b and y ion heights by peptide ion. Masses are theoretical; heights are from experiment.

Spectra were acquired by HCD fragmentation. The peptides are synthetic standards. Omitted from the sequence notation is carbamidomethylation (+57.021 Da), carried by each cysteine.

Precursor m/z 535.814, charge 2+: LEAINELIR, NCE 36
Masse 828.494 Int. 9999 = y7
Masse 243.134 Int. 6406 = b2
Masse 644.373 Int. 6279 = y5
Masse 757.457 Int. 3181 = y6
Masse 957.536 Int. 2510 = y8
Masse 314.171 Int. 2459 = b3
Masse 175.119 Int. 2164 = y1
Masse 401.287 Int. 1268 = y3
Masse 530.330 Int. 1096 = y4
Masse 288.203 Int. 720 = y2
Masse 541.298 Int. 321 = b5
Masse 670.341 Int. 85 = b6
Masse 427.255 Int. 31 = b4

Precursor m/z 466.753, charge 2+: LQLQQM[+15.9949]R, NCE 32
Masse 691.356 Int. 9999 = y5
Masse 242.150 Int. 7529 = b2
Masse 578.271 Int. 3830 = y4
Masse 450.213 Int. 2261 = y3
Masse 819.414 Int. 1005 = y6
Masse 175.119 Int. 929 = y1
Masse 322.154 Int. 760 = y2
Masse 355.234 Int. 524 = b3
Masse 346.181 Int. 332 = y5++
Masse 289.639 Int. 249 = y4++
Masse 410.211 Int. 94 = y6++

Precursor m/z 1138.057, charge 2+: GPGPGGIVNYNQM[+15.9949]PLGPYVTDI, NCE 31
Masse 974.519 Int. 9999 = y9
Masse 707.361 Int. 5927 = y6
Masse 635.351 Int. 5825 = b8
Masse 1301.594 Int. 5331 = b13
Masse 764.383 Int. 5039 = y7
Masse 155.081 Int. 3996 = b2
Masse 1511.731 Int. 3210 = b15
Masse 247.129 Int. 3144 = y2
Masse 536.283 Int. 2834 = b7
Masse 348.177 Int. 2369 = y3
Masse 912.457 Int. 2272 = b10
Masse 749.394 Int. 2243 = b9
Masse 1154.559 Int. 2073 = b12
Masse 366.177 Int. 1839 = b5
Masse 1568.753 Int. 1804 = b16
Masse 447.245 Int. 1711 = y4
Masse 423.199 Int. 1639 = b6
Masse 1026.500 Int. 1527 = b11
Masse 1121.555 Int. 861 = y10
Masse 212.103 Int. 598 = b3
Masse 309.156 Int. 598 = b4
Masse 132.102 Int. 580 = y1
Masse 610.308 Int. 444 = y5

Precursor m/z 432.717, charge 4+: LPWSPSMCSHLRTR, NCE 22
Masse 465.240 Int. 9999 = y7++
Masse 530.761 Int. 4531 = y8++
Masse 538.926 Int. 4296 = y13+++
Masse 385.225 Int. 3225 = y6++
Masse 668.340 Int. 2218 = b6
Masse 622.803 Int. 2191 = y10++
Masse 415.538 Int. 1949 = y10+++
Masse 574.277 Int. 1587 = y9++
Masse 484.255 Int. 1393 = b4
Masse 666.319 Int. 1344 = y11++
Masse 354.176 Int. 907 = y8+++
Masse 211.144 Int. 812 = b2
Masse 175.119 Int. 570 = y1
Masse 506.575 Int. 487 = y12+++
Masse 444.548 Int. 422 = y11+++
Masse 310.496 Int. 415 = y7+++
Masse 759.359 Int. 332 = y12++
Masse 581.308 Int. 279 = b5
Masse 397.223 Int. 273 = b3
Masse 341.709 Int. 228 = y5++
Masse 799.381 Int. 227 = b7
Masse 383.187 Int. 217 = y9+++

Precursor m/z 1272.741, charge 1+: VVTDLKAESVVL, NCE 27
Masse 727.435 Int. 9999 = b7
Masse 856.477 Int. 8774 = b8
Masse 1042.578 Int. 8066 = b10
Masse 528.303 Int. 7773 = b5
Masse 943.509 Int. 4860 = b9
Masse 415.219 Int. 4799 = b4
Masse 1141.646 Int. 4379 = b11
Masse 656.398 Int. 4255 = b6
Masse 858.529 Int. 2162 = y8
Masse 745.445 Int. 2087 = y7
Masse 199.144 Int. 1467 = b2

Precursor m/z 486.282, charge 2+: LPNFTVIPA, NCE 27
Masse 187.108 Int. 9999 = y2
Masse 785.456 Int. 1013 = b7
Masse 672.372 Int. 459 = b6
Masse 300.192 Int. 365 = y3
Masse 325.187 Int. 169 = b3

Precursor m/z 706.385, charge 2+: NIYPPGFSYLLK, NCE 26
Masse 1021.572 Int. 9999 = y9
Masse 511.289 Int. 5380 = y9++
Masse 228.134 Int. 4509 = b2
Masse 1184.635 Int. 2961 = y10
Masse 391.198 Int. 2912 = b3
Masse 924.519 Int. 2629 = y8
Masse 592.821 Int. 1670 = y10++
Masse 462.763 Int. 436 = y8++
Masse 827.466 Int. 252 = y7
Masse 147.113 Int. 143 = y1
Masse 488.250 Int. 120 = b4
Masse 623.376 Int. 62 = y5
Masse 373.281 Int. 40 = y3

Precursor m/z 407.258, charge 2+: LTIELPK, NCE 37
Masse 244.166 Int. 9999 = y2
Masse 215.139 Int. 3073 = b2
Masse 357.250 Int. 1411 = y3
Masse 147.113 Int. 1297 = y1
Masse 486.292 Int. 874 = y4
Masse 599.376 Int. 847 = y5
Masse 700.424 Int. 724 = y6
Masse 457.266 Int. 155 = b4
Masse 328.223 Int. 22 = b3

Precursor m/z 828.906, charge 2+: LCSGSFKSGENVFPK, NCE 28
Masse 244.166 Int. 9999 = y2
Masse 1413.647 Int. 3696 = b13
Masse 391.234 Int. 2539 = y3
Masse 772.364 Int. 2329 = y14++
Masse 1383.690 Int. 2081 = y13
Masse 877.441 Int. 2052 = y8
Masse 274.122 Int. 1479 = b2
Masse 1005.536 Int. 1272 = y9
Masse 692.349 Int. 1214 = y13++
Masse 1266.578 Int. 1204 = b12
Masse 147.113 Int. 929 = y1
Masse 1152.605 Int. 876 = y10
Masse 633.793 Int. 795 = b12++
Masse 648.833 Int. 755 = y12++
Masse 780.371 Int. 714 = b7
Masse 1053.467 Int. 702 = b10
Masse 790.409 Int. 682 = y7
Masse 1167.510 Int. 677 = b11
Masse 604.345 Int. 578 = y5

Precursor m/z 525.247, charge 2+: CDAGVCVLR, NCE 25
Masse 774.429 Int. 9999 = y7
Masse 703.392 Int. 9325 = y6
Masse 547.302 Int. 8202 = y4
Masse 276.065 Int. 7616 = b2
Masse 347.102 Int. 4414 = b3
Masse 889.456 Int. 2237 = y8
Masse 646.370 Int. 2195 = y5
Masse 175.119 Int. 1839 = y1
Masse 288.203 Int. 1559 = y2
Masse 404.123 Int. 1544 = b4
Masse 503.192 Int. 1500 = b5
Masse 387.271 Int. 905 = y3
Masse 387.718 Int. 278 = y7++
Masse 762.291 Int. 227 = b7
Masse 323.689 Int. 223 = y5++
Masse 663.223 Int. 223 = b6
Masse 274.155 Int. 179 = y4++